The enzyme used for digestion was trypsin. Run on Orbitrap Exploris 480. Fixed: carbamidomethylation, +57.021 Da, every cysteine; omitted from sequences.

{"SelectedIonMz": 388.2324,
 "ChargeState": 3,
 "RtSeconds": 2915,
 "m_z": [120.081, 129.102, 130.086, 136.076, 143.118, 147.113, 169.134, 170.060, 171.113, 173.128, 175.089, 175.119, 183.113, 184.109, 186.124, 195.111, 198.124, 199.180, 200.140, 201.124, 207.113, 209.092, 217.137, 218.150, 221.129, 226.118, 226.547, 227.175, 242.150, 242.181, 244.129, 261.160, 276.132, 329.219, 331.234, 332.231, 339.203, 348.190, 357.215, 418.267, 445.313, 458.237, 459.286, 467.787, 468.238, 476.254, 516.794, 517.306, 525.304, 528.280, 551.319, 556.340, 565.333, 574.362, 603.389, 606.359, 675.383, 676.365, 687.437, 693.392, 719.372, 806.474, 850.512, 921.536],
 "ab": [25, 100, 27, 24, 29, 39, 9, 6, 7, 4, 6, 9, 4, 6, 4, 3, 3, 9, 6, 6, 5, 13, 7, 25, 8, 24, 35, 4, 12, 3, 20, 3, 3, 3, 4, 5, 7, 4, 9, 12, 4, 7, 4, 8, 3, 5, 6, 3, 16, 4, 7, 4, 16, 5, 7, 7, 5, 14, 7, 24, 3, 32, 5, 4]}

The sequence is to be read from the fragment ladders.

The precursor at m/z 388.2324 with charge 3+ has a neutral mass of 1161.675 Da.

y series, C-terminal residue first, counted from water plus a proton (19.018):
y1 147.113: +128.095 = K
y2 218.150: +71.037 = A
y3 331.234: +113.084 = L/I
y4 418.267: +87.033 = S
y5 565.333: +147.066 = F
y6 693.392: +128.059 = Q
y7 806.474: +113.082 = L/I
Subtracting the last y ion from MH+: 356.21 = an unread stretch

What the steps support is [gap 356.21]LQFSLAK; they leave the rest open. Any L could be I.

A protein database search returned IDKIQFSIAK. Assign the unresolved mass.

IDK accounts for the 356.21 gap (calc. 356.206).
Total: 1161.676 Da calculated, 1161.675 Da from the precursor.

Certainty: firm, 99%
Explained peaks: imm. F (120.081), y1-H2O (129.102), y1-NH3 (130.086), y1 (147.113), y2-H2O (200.140), a2 (201.124), y2 (218.150), a3 (329.219), y3 (331.234), b3-H2O (339.203), int(FSI) (348.190), b3 (357.215), y4 (418.267), y8++ (467.787), y9-NH3++ (516.794), y9++ (525.304), y5 (565.333), y6-H2O (675.383), y6-NH3 (676.365), y6 (693.392), y7 (806.474)
Probably co-isolated: IMAYIEIGKK (3+), giving y3 (332.231), y4 (445.313), y6 (687.437), y8 (921.536)